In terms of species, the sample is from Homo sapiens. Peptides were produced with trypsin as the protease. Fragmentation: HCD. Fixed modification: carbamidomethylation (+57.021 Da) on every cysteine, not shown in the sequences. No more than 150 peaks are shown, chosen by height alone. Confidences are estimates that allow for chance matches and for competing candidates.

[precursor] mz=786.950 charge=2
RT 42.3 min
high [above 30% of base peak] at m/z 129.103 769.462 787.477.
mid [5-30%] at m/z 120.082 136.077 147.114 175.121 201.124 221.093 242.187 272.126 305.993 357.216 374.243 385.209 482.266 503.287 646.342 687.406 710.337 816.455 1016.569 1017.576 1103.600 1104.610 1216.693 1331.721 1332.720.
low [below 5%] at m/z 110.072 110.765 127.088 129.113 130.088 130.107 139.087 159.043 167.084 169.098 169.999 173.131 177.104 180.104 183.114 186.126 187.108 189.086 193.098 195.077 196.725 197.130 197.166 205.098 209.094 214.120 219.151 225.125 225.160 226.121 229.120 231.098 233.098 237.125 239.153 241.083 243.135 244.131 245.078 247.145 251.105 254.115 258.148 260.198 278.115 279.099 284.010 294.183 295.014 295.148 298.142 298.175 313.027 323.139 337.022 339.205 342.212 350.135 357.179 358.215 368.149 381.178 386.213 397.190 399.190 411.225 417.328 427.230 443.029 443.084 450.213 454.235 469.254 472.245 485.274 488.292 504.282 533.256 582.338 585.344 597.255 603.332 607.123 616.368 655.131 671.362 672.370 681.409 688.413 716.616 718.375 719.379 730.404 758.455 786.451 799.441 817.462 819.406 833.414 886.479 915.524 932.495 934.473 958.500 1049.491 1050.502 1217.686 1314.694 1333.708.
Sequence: IKDLSTVEALQ(+0.98)NLK (confidence 98%)
Calculated monoisotopic mass: 1571.8770 Da
Backbone bonds with an ion: 13 of 13
Taxon: Homo sapiens
Observed mass: 1571.885 Da
Interpreted peaks:
129.103  y1-H2O+
357.216  b3+
1103.600  y10+
1331.721  y12+
687.406  y6+
1332.720  y12+ iso1
816.455  y7+
374.243  y3+
242.187  b2+
1104.610  y10+ iso1
1016.569  y9+
1017.576  y9+ iso1
1216.693  y11+
503.287  y4+
147.114  y1+
915.524  y8+
260.198  y2+
130.088  y1-NH3+
485.274  y4-H2O+
1217.686  y11+ iso1
616.368  y5+
730.404  y13++
688.413  y6+ iso1
339.205  b3-H2O+
1314.694  y12-NH3+
817.462  y7+ iso1
357.179  internal LQ(+0.98)N
799.441  y7-NH3+
130.107  y1-H2O+ iso1
886.479  b8+
225.160  b2-NH3+